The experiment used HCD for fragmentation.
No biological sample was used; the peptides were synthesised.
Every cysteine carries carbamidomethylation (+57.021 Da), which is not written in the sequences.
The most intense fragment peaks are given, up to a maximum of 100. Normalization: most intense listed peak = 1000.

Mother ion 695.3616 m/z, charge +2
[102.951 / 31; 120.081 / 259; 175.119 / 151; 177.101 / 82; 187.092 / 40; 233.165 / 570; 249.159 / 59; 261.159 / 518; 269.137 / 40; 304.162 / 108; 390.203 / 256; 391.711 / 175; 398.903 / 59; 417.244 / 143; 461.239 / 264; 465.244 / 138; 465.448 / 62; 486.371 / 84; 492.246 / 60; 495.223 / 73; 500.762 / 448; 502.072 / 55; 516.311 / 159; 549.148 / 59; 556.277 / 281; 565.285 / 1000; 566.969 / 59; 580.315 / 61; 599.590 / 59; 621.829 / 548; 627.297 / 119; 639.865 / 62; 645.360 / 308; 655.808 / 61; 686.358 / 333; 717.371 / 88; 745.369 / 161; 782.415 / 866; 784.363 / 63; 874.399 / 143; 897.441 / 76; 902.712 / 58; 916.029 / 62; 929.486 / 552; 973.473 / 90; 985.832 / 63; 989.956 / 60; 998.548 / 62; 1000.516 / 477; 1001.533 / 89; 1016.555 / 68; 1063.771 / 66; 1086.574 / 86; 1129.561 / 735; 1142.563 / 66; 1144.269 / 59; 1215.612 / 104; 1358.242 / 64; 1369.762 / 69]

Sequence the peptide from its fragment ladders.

Precursor at m/z 695.3616 and 2+, hence neutral mass 1388.709 Da.

The y ions, taken from the C-terminus, build up from water plus a proton (19.018):
y1 175.119: +156.101 = R
y2 304.162: +129.043 = E
y3 417.244: +113.082 = L/I
y4 516.311: +99.067 = V
y5 645.360: +129.049 = E
y6 782.415: +137.055 = H
y7 929.486: +147.071 = F
y8 1000.516: +71.030 = A
y9 1129.561: +129.045 = E
From the final y ion to the full peptide (MH+): 260.15 = perhaps F + L/I (order unknown)

In the b series, reading runs from the N-terminus and begins at a proton (1.007):
b2 261.159: +260.152 = perhaps F + L/I (order unknown)
b3 390.203: +129.044 = E
b4 461.239: +71.036 = A
b6 745.369: +284.130 = perhaps F + H (order unknown)
b7 874.399: +129.030 = E
b8 973.473: +99.074 = V
b9 1086.574: +113.101 = L/I
b10 1215.612: +129.038 = E
The last b ion falls 156.09 short of MH+ minus water, which corresponds to R

Sequence with mass gaps: (260.152 Da)EAFHEVLER. I and L are not distinguished.

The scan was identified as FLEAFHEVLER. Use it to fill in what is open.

- FL: calculated 260.152, observed 260.152
Its calculated mass is 1388.709 Da, and the precursor gives 1388.709.

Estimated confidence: 99%
Annotated peaks: 175.119 -> y1; 304.162 -> y2; 417.244 -> y3; 516.311 -> y4; 645.360 -> y5; 782.415 -> y6; 391.711 -> y6(2+); 929.486 -> y7; 465.244 -> y7(2+); 1000.516 -> y8; 500.762 -> y8(2+); 1129.561 -> y9; 565.285 -> y9(2+); 621.829 -> y10(2+); 261.159 -> b2; 390.203 -> b3; 461.239 -> b4; 745.369 -> b6; 874.399 -> b7; 973.473 -> b8; 1086.574 -> b9; 1215.612 -> b10; 492.246 -> y8-NH3(2+); 556.277 -> y9-H2O(2+); 233.165 -> a2; 717.371 -> a6; 686.358 -> precursor-H2O(2+); 120.081 -> F immonium